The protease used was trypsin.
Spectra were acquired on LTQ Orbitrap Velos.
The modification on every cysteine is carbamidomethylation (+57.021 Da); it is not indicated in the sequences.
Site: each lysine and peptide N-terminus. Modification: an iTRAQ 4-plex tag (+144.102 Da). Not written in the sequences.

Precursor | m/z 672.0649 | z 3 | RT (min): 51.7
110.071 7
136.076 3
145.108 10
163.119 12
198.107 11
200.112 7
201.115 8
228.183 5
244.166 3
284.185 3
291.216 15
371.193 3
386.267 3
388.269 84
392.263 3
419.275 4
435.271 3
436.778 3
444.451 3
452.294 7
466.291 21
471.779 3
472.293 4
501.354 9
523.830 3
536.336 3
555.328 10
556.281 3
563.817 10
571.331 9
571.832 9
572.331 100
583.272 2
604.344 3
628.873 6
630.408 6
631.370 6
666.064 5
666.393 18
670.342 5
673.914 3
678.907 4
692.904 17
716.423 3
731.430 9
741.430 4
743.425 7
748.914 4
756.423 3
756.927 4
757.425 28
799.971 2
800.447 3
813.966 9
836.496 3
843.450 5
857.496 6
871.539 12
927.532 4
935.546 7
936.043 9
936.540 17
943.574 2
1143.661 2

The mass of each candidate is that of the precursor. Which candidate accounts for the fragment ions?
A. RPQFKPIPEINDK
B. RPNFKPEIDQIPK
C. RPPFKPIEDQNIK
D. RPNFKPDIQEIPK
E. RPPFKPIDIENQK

(D)
In terms of matched b and y ions, the counts are 2 for A, 7 for B, 3 for C, 12 for D and 4 for E.

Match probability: 0.99
What each peak is: 291.216 = y1; 388.269 = y2; 501.354 = y3; 871.539 = y6; 857.496 = y12²⁺; 466.291 = b5²⁺; 1143.661 = b7; 572.331 = b7²⁺; 628.873 = b8²⁺; 692.904 = b9²⁺; 757.425 = b10²⁺; 813.966 = b11²⁺; 741.430 = y5-NH3; 799.971 = y11-H2O²⁺; 563.817 = b7-NH3²⁺; 748.914 = b10-NH3²⁺; 666.064 = precursor-H2O³⁺; 666.393 = precursor-NH3³⁺; 371.193 = int. IQE; 583.272 = int. PDIQE; 631.370 = int. PNFK; 843.450 = int. PNFKPD; 145.108 = whole tag